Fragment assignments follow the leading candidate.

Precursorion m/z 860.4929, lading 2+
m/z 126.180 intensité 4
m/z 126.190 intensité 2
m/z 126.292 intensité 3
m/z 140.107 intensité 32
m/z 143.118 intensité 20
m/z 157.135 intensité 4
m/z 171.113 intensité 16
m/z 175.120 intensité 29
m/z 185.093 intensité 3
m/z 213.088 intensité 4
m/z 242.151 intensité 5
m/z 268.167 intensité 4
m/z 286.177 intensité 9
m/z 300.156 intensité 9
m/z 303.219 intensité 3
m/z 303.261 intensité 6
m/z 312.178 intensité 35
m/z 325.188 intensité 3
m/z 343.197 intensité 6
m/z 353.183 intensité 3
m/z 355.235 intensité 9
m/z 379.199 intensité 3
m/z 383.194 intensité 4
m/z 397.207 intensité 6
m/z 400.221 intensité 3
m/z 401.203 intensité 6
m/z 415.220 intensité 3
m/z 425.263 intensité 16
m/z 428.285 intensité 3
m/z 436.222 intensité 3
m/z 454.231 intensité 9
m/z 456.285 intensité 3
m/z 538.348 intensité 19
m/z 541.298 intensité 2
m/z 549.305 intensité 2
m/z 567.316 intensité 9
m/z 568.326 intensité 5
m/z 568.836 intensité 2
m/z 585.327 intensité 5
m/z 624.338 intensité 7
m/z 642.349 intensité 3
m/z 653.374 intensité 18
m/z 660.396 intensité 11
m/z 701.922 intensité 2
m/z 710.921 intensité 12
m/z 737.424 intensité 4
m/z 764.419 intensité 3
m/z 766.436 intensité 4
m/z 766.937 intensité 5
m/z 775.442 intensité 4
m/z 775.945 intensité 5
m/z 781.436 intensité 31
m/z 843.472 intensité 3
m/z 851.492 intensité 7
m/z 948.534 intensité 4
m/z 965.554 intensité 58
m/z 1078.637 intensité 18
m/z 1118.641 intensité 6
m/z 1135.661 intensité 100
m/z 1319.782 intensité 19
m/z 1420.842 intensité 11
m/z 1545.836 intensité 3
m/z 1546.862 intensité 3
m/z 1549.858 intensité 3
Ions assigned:
175.120,y1
312.178,y2
425.263,y3
538.348,y4
653.374,y5
781.436,y6
965.554,y7
1078.637,y8
1135.661,y9
568.326,y9²⁺
1319.782,y10
660.396,y10²⁺
1420.842,y11
710.921,y11²⁺
1549.858,y12
775.442,y12²⁺
171.113,b2
300.156,b3
401.203,b4
585.327,b5
642.349,b6
948.534,y7-NH3
1118.641,y9-NH3
701.922,y11-H2O²⁺
766.436,y12-H2O²⁺
766.937,y12-NH3²⁺
383.194,b4-H2O
567.316,b5-H2O
624.338,b6-H2O
737.424,b7-H2O
143.118,a2
851.492,precursor-H2O²⁺
242.151,int K[Propionyl]G
268.167,int TK[Propionyl]-H2O
286.177,int TK[Propionyl]
325.188,int TK[Propionyl]G-H2O
343.197,int TK[Propionyl]G
355.235,int K[Propionyl]GI
397.207,int ETK[Propionyl]-H2O
415.220,int ETK[Propionyl]
456.285,int TK[Propionyl]GI
541.298,int IK[Propionyl]QD
775.945,y12²⁺+i
Sequences that fit:
1) GLETK[Propionyl]GIK[Propionyl]QDLIHR 0.90
Modifications: propionylation on K5 and propionylation on K8; Calculated monoisotopic mass: 1718.9679 Da; Cleavages seen: 12 of 13; Protein: SAP domain-containing ribonucleoprotein (SARNP, P82979); Organism: Homo sapiens; Observed mass: 1718.971 Da

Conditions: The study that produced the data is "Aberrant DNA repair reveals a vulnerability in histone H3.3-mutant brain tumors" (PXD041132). In terms of species, the sample is from Homo sapiens. Sample details: strain: U2OS; material: cells (histone gel bands from total extract). Proteolytic enzyme: trypsin. Setup: Q Exactive HF, HCD.